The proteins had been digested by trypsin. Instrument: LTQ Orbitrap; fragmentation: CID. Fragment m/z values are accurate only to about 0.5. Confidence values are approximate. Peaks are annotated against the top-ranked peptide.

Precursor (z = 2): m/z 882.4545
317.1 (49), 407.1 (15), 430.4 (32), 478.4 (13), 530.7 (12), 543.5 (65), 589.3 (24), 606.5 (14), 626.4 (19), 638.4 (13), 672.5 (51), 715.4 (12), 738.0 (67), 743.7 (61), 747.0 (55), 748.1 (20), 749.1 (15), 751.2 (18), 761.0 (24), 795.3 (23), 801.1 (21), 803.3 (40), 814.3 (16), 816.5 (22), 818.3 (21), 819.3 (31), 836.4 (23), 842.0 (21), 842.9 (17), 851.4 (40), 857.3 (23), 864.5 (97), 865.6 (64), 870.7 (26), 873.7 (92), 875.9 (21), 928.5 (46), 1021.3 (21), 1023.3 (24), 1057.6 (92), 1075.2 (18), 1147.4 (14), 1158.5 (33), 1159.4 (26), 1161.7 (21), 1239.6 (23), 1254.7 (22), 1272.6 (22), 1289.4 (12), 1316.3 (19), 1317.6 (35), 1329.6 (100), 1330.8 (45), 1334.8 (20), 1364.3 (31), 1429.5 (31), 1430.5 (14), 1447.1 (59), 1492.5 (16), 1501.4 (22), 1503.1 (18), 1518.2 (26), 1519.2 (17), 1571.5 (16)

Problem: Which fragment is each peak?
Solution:
317.1 → y3 +AAR
430.4 → y4 +L
543.5 → y5 +I
672.5 → y6 +E
743.7 → y7 +A
814.3 → y8 +A
928.5 → y9 +N
1057.6 → y10 +E
1158.5 → y11 +T
1272.6 → y12 +N
1329.6 → y13 +G
747.0 → y14(2+) +Y
606.5 → b6
836.4 → b8 +TE
1021.3 → b10 +NA
1334.8 → b13 +AEI
1254.7 → y12-H2O
589.3 → b6-NH3
818.3 → b8-H2O
407.1 → a4
873.7 → precursor-H2O(2+)
1159.4 → y11 iso1
1330.8 → y13 iso1

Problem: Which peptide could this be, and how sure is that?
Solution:
  ASIYGNTENAAEILAAR - high

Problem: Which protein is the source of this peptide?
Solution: Nitric oxide reductase (fprA, A0A136WBA7, Anaerotignum neopropionicum), residues 261 to 277.

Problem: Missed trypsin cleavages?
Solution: Missed cleavages: none.

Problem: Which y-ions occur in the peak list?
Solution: y3, y4, y5, y6, y7, y8, y9, y10, y11, y12, y13 and y14.